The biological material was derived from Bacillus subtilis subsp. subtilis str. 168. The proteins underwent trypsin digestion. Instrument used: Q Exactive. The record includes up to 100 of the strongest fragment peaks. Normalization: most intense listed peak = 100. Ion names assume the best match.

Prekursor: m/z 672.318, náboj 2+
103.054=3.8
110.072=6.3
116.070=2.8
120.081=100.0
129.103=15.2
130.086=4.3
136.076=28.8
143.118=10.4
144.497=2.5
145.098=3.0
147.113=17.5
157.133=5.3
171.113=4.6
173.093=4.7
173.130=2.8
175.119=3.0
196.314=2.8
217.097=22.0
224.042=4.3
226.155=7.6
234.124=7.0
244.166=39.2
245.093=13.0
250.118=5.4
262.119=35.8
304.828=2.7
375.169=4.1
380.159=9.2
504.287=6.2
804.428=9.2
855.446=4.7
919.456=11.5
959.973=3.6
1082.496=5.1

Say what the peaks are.
imm F (120.081) | y_1-H2O (129.103) | y_1-NH3 (130.086) | imm Y (136.076) | y_1 (147.113) | y_2-H2O (226.155) | a_2 (234.124) | y_2 (244.166) | b_2-NH3 (245.093) | b_2 (262.119) | internal-VM[+15.9949]Q (375.169) | y_7 (804.428) | y_8 (919.456)

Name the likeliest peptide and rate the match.
FNYDSVM[+15.9949]QVPK [confident, 99%]

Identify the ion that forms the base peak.
m/z 120.081 is assigned as imm F, that is, the immonium ion of phenylalanine.